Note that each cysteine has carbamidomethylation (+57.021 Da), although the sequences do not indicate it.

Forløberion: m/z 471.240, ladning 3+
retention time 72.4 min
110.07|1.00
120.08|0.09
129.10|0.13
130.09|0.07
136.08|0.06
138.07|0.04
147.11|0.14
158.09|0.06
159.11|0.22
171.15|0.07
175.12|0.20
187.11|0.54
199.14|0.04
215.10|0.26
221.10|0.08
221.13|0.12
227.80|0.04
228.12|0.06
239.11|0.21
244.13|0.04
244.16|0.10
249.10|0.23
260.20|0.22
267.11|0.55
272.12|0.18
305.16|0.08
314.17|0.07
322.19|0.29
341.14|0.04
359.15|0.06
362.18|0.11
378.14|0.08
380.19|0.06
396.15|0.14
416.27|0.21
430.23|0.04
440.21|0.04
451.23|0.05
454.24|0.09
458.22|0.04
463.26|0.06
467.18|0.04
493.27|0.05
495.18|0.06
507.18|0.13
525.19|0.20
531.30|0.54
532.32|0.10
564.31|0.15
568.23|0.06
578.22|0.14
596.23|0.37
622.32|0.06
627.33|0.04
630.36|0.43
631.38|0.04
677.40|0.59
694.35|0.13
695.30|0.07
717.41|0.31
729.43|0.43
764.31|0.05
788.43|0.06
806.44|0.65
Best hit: EHEEAVSVDGVLK - confident, 99%
Mods: none; Calculated mass: 1410.6991 Da; Share of listed intensity explained: 39%; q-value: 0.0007; From protein: S-methyl-5'-thioadenosine phosphorylase (Mtap, Q9CQ65); Taxon: Mus musculus; Measured neutral mass: 1410.698 Da
Fragment annotation: imm(H) 110.07, b2 267.11, b5 596.23, y7 717.41, b2-H2O 249.10, y2 260.20, a2 239.11, b4 525.19, int. VDG 272.12, y1 147.11, b5-H2O 578.22, b3 396.15, b4-H2O 507.18, y1-H2O 129.10, b3-H2O 378.14, b6 695.30, y1-NH3 130.09, a5 568.23, int. SVDG 359.15

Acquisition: Taxon: Mus musculus. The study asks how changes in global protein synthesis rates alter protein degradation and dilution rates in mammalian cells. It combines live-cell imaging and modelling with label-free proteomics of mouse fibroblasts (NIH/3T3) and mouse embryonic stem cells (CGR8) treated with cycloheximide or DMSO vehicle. Enzymatic digestion was performed using trypsin. Fragmentation was carried out by HCD, with Orbitrap Exploris 480 as the instrument.